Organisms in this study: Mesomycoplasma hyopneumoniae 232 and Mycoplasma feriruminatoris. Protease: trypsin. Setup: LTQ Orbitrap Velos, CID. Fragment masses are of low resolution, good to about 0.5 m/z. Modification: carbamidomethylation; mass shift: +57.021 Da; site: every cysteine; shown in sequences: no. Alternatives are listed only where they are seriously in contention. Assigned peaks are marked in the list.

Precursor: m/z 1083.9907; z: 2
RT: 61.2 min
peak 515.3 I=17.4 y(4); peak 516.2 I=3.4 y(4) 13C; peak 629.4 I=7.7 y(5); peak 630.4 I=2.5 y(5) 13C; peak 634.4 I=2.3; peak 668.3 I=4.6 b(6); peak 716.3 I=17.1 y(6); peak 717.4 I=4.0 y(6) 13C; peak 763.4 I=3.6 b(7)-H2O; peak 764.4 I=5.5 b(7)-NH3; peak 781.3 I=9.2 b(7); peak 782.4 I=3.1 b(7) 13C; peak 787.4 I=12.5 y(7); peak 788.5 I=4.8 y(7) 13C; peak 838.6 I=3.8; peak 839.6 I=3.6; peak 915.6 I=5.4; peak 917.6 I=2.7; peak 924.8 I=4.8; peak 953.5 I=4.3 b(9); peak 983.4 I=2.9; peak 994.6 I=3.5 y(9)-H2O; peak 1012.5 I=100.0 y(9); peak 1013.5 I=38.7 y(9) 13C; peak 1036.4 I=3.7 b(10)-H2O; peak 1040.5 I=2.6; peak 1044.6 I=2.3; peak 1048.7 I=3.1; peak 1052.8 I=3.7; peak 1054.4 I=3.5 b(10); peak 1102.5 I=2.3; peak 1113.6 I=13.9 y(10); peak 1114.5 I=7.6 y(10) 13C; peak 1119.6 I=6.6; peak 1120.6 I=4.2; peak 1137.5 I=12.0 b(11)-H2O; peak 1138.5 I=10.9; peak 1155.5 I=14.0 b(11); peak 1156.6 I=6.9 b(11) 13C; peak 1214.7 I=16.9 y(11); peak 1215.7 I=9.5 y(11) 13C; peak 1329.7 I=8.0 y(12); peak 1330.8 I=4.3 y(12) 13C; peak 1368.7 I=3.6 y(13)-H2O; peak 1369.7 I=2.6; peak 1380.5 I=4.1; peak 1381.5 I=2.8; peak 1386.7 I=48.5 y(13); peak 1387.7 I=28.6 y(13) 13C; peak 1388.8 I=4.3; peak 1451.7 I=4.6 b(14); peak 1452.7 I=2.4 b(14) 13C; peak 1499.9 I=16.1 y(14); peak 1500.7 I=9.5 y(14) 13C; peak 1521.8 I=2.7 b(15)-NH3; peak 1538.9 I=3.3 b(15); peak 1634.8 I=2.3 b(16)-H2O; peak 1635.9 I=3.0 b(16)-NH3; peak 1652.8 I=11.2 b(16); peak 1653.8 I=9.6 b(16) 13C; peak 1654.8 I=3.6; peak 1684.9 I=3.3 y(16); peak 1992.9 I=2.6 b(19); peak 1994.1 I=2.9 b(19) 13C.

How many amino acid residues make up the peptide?
Its length is 20 residues.

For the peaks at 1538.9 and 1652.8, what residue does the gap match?
The observed gap, 113.9, agrees with the residue mass of asparagine (N), 114.0.

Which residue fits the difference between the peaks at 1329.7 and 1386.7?
Gap 57.0: glycine (G), residue mass 57.0.

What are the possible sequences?
- GFDYGQIGDTTPQASNPQDR [secure]

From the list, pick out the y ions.
y4, y5, y6, y7, y9, y10, y11, y12, y13, y14 and y16.